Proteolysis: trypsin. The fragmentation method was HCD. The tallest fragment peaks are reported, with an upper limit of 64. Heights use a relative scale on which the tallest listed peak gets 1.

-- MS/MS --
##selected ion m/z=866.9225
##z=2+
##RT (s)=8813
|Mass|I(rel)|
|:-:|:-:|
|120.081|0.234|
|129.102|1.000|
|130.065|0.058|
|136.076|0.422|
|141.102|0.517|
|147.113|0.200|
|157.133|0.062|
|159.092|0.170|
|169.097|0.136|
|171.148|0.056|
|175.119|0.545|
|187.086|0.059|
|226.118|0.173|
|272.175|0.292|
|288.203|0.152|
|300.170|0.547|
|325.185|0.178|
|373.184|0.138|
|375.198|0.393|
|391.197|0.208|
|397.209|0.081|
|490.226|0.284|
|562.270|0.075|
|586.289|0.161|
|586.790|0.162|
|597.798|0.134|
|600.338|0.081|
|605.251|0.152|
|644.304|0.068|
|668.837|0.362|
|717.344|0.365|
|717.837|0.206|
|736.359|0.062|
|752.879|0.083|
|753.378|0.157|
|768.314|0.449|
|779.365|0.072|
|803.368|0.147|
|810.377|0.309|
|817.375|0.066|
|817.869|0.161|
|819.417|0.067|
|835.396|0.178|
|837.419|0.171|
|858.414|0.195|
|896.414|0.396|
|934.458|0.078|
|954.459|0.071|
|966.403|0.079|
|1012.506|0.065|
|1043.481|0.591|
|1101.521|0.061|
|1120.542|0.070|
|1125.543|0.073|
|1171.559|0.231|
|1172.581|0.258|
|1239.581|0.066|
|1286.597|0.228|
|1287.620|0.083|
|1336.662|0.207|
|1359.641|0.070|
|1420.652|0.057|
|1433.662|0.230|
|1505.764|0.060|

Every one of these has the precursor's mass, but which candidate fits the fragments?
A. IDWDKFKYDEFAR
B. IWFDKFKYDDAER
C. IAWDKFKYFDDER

B; IWFDKFKYDDAER.

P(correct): 99%
Fragment matches: 120.08 (imm(F)), 136.08 (imm(Y)), 159.09 (imm(W)), 175.12 (y(1)+), 272.18 (a(2)+), 300.17 (b(2)+), 375.20 (y(3)+), 391.20 (internal-FDK), 490.23 (y(4)+), 562.27 (b(4)+), 586.29 (y(9)++), 586.79 (y(9)++ M+1), 605.25 (y(5)+), 717.34 (y(11)++), 768.31 (y(6)+), 810.38 (y(12)++), 819.42 (b(6)-H2O+), 837.42 (b(6)+), 858.41 (precursor-NH3++), 896.41 (y(7)+), 1043.48 (y(8)+), 1171.56 (y(9)+), 1286.60 (y(10)+), 1433.66 (y(11)+)